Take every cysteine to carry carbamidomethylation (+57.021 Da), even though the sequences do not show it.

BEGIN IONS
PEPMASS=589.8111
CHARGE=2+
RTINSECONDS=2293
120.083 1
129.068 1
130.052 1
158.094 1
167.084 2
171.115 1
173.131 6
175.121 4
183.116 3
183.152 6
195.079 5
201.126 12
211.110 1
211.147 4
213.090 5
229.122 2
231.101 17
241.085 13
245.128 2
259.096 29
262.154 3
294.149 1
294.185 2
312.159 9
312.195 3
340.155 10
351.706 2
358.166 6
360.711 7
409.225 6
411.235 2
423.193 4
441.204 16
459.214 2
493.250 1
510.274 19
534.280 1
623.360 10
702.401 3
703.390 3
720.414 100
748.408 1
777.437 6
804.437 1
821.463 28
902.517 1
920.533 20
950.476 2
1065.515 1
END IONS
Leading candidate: EEVTPLTFSR
Est. probability: 0.99
Alternative assignments: n/a
Modifications: none; Formula: C52H83N13O18; Theoretical neutral mass: 1177.5979 Da; Precursor mass error: +8.3 ppm; Matched intensity: 89%; Residues the ladder does not order: none
Labelled peaks: 175.121 y1 | 262.154 y2 | 409.225 y3 | 510.274 y4 | 623.360 y5 | 720.414 y6 | 360.711 y6^2 | 821.463 y7 | 411.235 y7^2 | 920.533 y8 | 259.096 b2 | 358.166 b3 | 459.214 b4 | 158.094 y1-17 | 245.128 y2-17 | 493.250 y4-17 | 702.401 y6-18 | 703.390 y6-17 | 351.706 y6-18^2 | 804.437 y7-17 | 902.517 y8-18 | 241.085 b2-18 | 340.155 b3-18 | 441.204 b4-18 | 231.101 a2 | 173.131 internal VT-28 | 183.116 internal VT-18 | 183.152 internal PL-28 | 201.126 internal VT | 211.110 internal EV-18 | 211.147 internal PL | 229.122 internal EV | 294.185 internal TPL-18 | 312.195 internal TPL | 120.083 Imm-F

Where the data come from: The sample was prepared from Homo sapiens. How were the ions fragmented? By HCD.